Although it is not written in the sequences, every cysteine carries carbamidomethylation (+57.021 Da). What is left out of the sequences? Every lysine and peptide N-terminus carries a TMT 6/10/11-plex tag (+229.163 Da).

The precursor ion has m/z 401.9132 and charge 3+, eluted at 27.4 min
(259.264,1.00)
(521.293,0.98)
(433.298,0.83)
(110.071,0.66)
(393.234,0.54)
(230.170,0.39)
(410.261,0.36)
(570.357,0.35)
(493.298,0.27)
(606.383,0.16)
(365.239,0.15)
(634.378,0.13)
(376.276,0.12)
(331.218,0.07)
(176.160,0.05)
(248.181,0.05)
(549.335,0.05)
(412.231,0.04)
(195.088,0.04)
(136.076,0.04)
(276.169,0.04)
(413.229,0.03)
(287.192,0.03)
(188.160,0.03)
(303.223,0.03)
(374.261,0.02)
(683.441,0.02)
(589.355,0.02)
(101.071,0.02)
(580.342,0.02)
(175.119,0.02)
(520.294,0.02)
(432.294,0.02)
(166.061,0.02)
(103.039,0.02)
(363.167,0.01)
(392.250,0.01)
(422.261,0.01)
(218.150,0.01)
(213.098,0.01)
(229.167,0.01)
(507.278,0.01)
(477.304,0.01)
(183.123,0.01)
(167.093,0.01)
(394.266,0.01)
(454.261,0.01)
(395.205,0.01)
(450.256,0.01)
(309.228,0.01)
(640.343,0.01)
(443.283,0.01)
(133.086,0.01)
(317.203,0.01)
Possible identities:
1) VAYAHGK | favoured
Observed mass: 1202.718 Da
Peak identities:
m/z 376.28: y1 +K
m/z 433.30: y2 +G
m/z 570.36: y3 +H
m/z 634.38: b4
m/z 606.38: a4
m/z 110.07: H immonium
m/z 136.08: Y immonium
m/z 230.17: intact tag

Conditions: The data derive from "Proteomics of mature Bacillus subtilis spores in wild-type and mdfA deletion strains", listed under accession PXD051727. Organism of origin: Bacillus subtilis PY79. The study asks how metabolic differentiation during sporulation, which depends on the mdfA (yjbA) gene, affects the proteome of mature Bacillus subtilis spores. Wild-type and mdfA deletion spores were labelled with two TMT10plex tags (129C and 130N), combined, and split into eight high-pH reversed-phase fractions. Conditions of this sample: strain: PY79; material: mature spores; extract: high pH reversed-phase peptide fraction; fraction: 5. Proteins were proteolysed with trypsin. The data come from Orbitrap Fusion.